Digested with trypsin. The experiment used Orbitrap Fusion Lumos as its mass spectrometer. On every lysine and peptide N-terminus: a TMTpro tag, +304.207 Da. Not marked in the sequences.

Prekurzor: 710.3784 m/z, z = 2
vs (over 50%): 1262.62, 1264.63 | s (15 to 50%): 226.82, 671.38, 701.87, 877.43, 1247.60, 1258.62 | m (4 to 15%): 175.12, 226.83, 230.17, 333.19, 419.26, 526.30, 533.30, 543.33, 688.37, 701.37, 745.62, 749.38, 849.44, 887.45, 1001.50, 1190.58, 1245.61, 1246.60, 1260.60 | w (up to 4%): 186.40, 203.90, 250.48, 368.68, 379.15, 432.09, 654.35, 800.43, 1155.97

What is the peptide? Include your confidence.
NNSEQPIGTR
Chance of being right: 99%
Could also be: none found

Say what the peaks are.
- 175.12: y1+
- 333.19: y3+
- 543.33: y5+
- 671.38: y6+
- 800.43: y7+
- 887.45: y8+
- 1001.50: y9+
- 419.26: b1+
- 533.30: b2+
- 749.38: b4+
- 877.43: b5+
- 526.30: y5-NH3+
- 654.35: y6-NH3+
- 849.44: a5+
- 701.37: prec-H2O++
- 701.87: prec-NH3++

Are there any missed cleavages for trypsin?
Missed cleavages: none.